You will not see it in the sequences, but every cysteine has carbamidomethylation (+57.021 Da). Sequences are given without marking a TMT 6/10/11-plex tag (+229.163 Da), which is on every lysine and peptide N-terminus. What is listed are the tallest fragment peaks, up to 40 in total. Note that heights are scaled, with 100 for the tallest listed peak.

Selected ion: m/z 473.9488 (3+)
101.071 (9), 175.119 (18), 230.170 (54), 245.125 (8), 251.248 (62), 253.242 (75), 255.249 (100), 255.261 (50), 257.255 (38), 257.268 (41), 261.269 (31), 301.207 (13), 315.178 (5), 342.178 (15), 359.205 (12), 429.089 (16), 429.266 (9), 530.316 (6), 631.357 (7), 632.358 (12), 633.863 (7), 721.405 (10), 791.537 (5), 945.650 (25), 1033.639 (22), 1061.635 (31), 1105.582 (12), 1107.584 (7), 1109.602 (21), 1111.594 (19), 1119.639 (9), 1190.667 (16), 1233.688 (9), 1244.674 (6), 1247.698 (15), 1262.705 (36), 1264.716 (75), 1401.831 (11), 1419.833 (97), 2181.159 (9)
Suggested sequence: AQTSSKPSR
Probability: 0.90
Chemical formula: C54[13C]8H108N16[15N]2O19
Theoretical neutral mass: 1418.8247 Da
Explained intensity: 30%
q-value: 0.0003
Stretches of unproven order: S4-K6, P7-S8
Labelled peaks:
* 1419.833 = p
* 230.170 = intact tag
* 1061.635 = b6
* 1033.639 = a6
* 175.119 = y1
* 342.178 = y3-NH3
* 301.207 = b1
* 359.205 = y3
* 101.071 = immonium Q
* 1119.639 = y8
* 429.266 = b2
* 245.125 = y2-NH3
* 530.316 = b3

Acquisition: Sampled organism(s): Cyprinodon variegatus. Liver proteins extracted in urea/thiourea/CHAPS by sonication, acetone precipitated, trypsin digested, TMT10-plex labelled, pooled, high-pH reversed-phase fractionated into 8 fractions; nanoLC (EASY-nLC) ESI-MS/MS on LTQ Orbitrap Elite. Sample details: run type: fraction series; material: liver; sex: male; TMT mix: 5 ethinyl estradiol 100 ng/L pools and 5 solvent control (DMSO) pools; time: 7 days exposure. Enzyme used for proteolysis: trypsin. Spectra were acquired on LTQ Orbitrap Elite.